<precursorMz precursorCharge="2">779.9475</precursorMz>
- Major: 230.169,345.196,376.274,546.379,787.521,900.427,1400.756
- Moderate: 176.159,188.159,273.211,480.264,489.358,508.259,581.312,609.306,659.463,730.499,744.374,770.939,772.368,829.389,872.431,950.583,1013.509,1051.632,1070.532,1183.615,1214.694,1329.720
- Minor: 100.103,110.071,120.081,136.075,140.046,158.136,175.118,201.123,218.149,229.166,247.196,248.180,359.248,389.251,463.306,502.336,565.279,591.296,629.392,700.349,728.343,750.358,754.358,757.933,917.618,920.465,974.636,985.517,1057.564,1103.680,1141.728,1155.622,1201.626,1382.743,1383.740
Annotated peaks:
376.274	y1 +K[+229.1629]
489.358	y2 +I
546.379	y3 +G
659.463	y4 +L
730.499	y5 +A
787.521	y6 +G
950.583	y7 +Y
1051.632	y8 +T
1214.694	y9 +Y
345.196	b1 +[+229.1629]-D
508.259	b2 +Y
609.306	b3 +T
772.368	b4 +Y
829.389	b5 +G
900.427	b6 +A
1013.509	b7 +L
1070.532	b8 +G
1183.615	b9 +I
359.248	y1-NH3
591.296	b3-H2O
754.358	b4-H2O
480.264	a2
581.312	a3
744.374	a4
872.431	a6
985.517	a7
1155.622	a9
770.939	precursor-H2O²⁺
136.075	immonium Y
230.169	cleaved tag
Possible identities:
1. [+229.1629]-DYTYGALGIK[+229.1629] (near certain)
Monoisotopic mass: 1557.8808 Da
Error: -0.3 ppm
Backbone bonds with an ion: 9 of 9
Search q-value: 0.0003
Protein's organism: Nematostella vectensis
Precursor neutral mass: 1557.880 Da
Residues the ladder does not order: none

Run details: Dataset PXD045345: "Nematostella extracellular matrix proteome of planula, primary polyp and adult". The origin of the sample is Nematostella vectensis. Sample conditions: material: decellularized mesoglea (extracellular matrix). Protein cleavage by trypsin. Spectra from Q Exactive.